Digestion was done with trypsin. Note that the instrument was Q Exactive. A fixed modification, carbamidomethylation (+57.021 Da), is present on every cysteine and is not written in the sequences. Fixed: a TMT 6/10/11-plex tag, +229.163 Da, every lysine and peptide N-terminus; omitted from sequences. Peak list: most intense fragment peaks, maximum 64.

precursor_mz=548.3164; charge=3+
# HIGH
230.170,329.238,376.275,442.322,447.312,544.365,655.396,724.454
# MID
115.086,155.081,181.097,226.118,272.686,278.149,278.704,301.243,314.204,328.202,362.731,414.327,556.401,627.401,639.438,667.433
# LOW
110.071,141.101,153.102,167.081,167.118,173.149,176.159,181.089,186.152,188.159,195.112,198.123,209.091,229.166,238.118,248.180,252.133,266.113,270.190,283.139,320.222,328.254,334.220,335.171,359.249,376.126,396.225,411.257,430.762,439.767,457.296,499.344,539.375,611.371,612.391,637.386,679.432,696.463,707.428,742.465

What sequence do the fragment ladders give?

Precursor m/z = 548.3164, charge = 3+, neutral mass = 1641.927 Da.

The y ladder begins at 19.018 (water plus a proton) and is read from the C-terminus:
y1 376.275: +357.257 = K(+229.16)
y2 447.312: +71.037 = A
y3 544.365: +97.053 = P
Delta (MH+ - last y): 1098.57 = a stretch that the mass alone does not identify

b series from the N-terminal end, starting value H+ (1.007):
b1 329.238: +328.231 = V with the terminal +229.16
b2 442.322: +113.084 = L/I
b3 539.375: +97.053 = P
b4 667.433: +128.058 = Q
b5 724.454: +57.021 = G

Between the cleavages of b 724.454 and y 544.365, by the precursor mass: 375.12 = a stretch that the mass alone does not identify

Reading, N- to C-terminus: VLPQG[gap 375.12]PAK (unresolved stretches are given as masses). Mass does not tell L from I, so L stands for either.

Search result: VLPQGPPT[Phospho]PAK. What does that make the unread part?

PPT[Phospho] weighs 375.120, for the gap of 375.12.
The whole peptide comes to 1641.926 Da, against 1641.927 measured.

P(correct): 0.99
Ions assigned: {"155.081": "int GP", "167.118": "int PP-CO", "195.112": "int PP", "198.123": "int PQ-CO", "226.118": "int PQ", "230.170": "intact tag", "252.133": "int GPP", "272.686": "y3^2", "283.139": "int PQG", "301.243": "a1", "314.204": "y4-H3PO4^2", "329.238": "b1", "359.249": "y1-NH3", "362.731": "y5-H3PO4^2", "376.126": "int PPT[Phospho]", "376.275": "y1", "396.225": "int LPQG", "411.257": "y6-H3PO4^2", "414.327": "a2", "439.767": "y7-H3PO4^2", "442.322": "b2", "447.312": "y2", "539.375": "b3", "544.365": "y3", "627.401": "y4-H3PO4", "639.438": "a4", "667.433": "b4", "696.463": "a5", "707.428": "b5-NH3", "724.454": "b5"}